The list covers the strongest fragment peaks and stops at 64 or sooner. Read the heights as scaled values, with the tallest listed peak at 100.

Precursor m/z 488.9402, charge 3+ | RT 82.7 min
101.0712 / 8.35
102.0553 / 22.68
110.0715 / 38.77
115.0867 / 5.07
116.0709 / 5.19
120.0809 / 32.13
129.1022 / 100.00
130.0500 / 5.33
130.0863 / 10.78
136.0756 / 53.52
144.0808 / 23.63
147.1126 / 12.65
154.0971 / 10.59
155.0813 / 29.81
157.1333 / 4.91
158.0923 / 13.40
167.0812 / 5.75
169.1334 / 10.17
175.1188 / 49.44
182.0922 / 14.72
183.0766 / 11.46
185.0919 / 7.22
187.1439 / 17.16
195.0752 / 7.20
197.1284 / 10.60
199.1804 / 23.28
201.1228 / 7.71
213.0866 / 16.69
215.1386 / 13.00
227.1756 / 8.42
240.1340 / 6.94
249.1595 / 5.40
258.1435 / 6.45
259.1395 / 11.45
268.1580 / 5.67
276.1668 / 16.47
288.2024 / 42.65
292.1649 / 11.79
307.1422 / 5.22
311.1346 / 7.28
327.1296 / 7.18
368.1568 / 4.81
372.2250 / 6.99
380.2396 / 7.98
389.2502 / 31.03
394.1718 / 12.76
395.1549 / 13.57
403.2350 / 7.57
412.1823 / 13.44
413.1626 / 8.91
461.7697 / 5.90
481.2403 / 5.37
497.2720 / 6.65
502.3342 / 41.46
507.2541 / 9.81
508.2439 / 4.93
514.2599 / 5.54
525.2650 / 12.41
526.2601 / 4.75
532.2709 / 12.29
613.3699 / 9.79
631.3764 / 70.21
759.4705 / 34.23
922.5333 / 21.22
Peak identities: [(175.12, "y1"), (276.17, "y2"), (389.25, "y3"), (502.33, "y4"), (631.38, "y5"), (759.47, "y6"), (380.24, "y6 2+"), (922.53, "y7"), (461.77, "y7 2+"), (158.09, "y1-NH3"), (259.14, "y2-NH3"), (372.23, "y3-NH3"), (613.37, "y5-H2O"), (182.09, "b2-H2O"), (183.08, "b2-NH3"), (311.13, "b3-H2O"), (412.18, "b4-H2O"), (413.16, "b4-NH3"), (525.27, "b5-H2O"), (101.07, "a1"), (187.14, "int. TL-CO"), (197.13, "int. TL-H2O"), (199.18, "int. IL-CO"), (215.14, "int. TL"), (227.18, "int. IL"), (240.13, "int. KE-H2O"), (258.14, "int. KE"), (292.16, "int. YK"), (102.06, "E immonium"), (136.08, "Y immonium")]
Potential peptides: {"QAETLYKEILTR": "99%"}
Elemental formula: C65H109N17O21; Theoretical neutral mass: 1463.7984 Da; Mass error: +0.3 ppm; Residues whose order the peaks leave open: Q1-L5

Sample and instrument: The sample was sourced from Homo sapiens. Sample conditions: material: primary fibroblasts; treatment: untreated control; extract: cytoplasmic fraction; method: LC-MS/MS data-dependent, Q Exactive, label-free. Proteins were digested with trypsin. Precursors were fragmented using HCD.